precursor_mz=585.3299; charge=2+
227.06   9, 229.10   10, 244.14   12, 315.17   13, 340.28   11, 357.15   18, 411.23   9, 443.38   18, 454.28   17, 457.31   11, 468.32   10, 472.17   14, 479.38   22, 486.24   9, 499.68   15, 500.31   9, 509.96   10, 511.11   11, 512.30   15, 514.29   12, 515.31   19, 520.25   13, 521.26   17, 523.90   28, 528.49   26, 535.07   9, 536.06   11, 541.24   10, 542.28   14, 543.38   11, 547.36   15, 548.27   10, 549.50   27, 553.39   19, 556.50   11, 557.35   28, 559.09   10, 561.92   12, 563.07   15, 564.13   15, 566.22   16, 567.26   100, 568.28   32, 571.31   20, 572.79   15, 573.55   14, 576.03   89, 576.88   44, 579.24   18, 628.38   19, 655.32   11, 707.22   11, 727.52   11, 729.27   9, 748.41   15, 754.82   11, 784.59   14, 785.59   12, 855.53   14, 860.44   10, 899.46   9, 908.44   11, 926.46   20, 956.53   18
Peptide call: GGVGGDVLSLAPK, 99%
Mods: none; Calculated monoisotopic mass: 1168.6452 Da; Precursor mass error: +0.1 ppm; Explained intensity: 26%; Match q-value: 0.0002; Measured neutral mass: 1168.645 Da
Peaks accounted for:
576.03  p-H2O^2+
528.49  y11^2+
926.46  b11
515.31  y5
628.38  y6
956.53  y10
542.28  b7
855.53  b10
315.17  y3
244.14  y2
727.52  y7
655.32  b8
908.44  b11-H2O
899.46  y9
411.23  y4-NH3

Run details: Sample conditions: run type: standard; material: synthetic tryptic peptide pool. Instrument = Orbitrap Fusion ETD; fragmentation = CID. Fragment tolerance: 0.5 m/z. Sample: chemically synthesised peptides.